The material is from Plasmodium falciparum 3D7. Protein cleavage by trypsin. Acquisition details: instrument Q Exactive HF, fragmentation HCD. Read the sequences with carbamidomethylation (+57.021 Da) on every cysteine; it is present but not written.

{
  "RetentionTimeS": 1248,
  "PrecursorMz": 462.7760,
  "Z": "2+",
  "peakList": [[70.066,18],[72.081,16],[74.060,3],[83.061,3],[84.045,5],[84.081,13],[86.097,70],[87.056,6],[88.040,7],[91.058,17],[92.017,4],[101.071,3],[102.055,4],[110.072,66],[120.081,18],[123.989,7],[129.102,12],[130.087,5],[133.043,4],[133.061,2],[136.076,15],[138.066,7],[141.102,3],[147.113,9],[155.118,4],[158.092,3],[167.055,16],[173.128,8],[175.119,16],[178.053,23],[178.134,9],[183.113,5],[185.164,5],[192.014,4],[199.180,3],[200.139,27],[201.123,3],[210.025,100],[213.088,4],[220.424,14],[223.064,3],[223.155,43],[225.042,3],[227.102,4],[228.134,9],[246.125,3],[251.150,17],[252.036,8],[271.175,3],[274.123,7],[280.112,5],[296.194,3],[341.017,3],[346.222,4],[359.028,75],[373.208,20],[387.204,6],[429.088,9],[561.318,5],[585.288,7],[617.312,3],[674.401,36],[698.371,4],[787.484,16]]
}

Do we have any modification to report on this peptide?
None to report.

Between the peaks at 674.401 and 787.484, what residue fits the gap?
The difference is 113.083, which corresponds to leucine or isoleucine (L/I), residue mass 113.084.

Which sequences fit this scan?
HILCIIR
Estimated probability: 95%

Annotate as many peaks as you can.
  175.12 y1+
  561.32 y4+
  674.40 y5+
  787.48 y6+
  251.15 b2+
  158.09 y1-NH3+
  271.18 y2-NH3+
  346.22 b3-H2O+
  223.16 a2+
  387.20 internal ILC
  86.10 imm L/I
  110.07 imm H
  133.04 imm C(cam)

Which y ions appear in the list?
y1, y4, y5 and y6.

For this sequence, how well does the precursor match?
The error is 0.0 ppm, given a calculated m/z of 462.7760.

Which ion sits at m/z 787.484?
m/z 787.484 is labelled y6+, which refers to the last 6 residues (ILCIIR), charge 1+.